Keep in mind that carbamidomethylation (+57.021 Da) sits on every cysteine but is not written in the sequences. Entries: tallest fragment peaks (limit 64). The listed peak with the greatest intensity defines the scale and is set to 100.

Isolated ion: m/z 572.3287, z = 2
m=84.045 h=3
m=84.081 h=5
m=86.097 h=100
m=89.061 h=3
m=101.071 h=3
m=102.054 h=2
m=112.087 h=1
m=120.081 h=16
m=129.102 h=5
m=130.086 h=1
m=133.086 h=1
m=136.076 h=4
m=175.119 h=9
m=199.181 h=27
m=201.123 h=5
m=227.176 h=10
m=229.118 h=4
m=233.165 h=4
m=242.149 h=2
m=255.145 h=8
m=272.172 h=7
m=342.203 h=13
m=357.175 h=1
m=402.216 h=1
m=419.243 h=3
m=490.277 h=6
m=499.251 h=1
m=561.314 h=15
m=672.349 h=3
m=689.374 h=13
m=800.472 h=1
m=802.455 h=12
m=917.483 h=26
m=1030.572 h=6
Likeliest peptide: ILDLQAAFPR (very high, 99%)
Molecular formula: C53H86N14O14 | Calculated monoisotopic mass: 1142.6448 Da | Precursor mass error: -1.7 ppm | Intensity explained: 92% | Bond coverage: 9 of 9 | Source protein: Ubiquitin-like 1-activating enzyme E1A (LMXM_34_3060, E9B6I5) | Protein's organism: Leishmania mexicana
Peak labels: 175.12 -> y1 | 272.17 -> y2 | 419.24 -> y3 | 490.28 -> y4 | 561.31 -> y5 | 689.37 -> y6 | 802.46 -> y7 | 917.48 -> y8 | 1030.57 -> y9 | 227.18 -> b2 | 342.20 -> b3 | 255.15 -> y2-NH3 | 402.22 -> y3-NH3 | 672.35 -> y6-NH3 | 199.18 -> a2 | 201.12 -> int LD-CO | 229.12 -> int LD | 242.15 -> int LQ | 357.18 -> int DLQ | 84.05 -> immonium Q-NH3 | 86.10 -> immonium L/I | 101.07 -> immonium Q | 112.09 -> immonium R-NH3 | 120.08 -> immonium F

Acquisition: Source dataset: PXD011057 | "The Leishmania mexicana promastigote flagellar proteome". The sample comes from Leishmania mexicana MHOM/GT/2001/U1103. Sample conditions: run type: fraction series; time: promastigote stage; material: deflagellated cell bodies; extract: detergent-soluble (1% octylglucoside supernatant); fraction: gel slice 3. Enzyme: trypsin. Acquired on Q Exactive.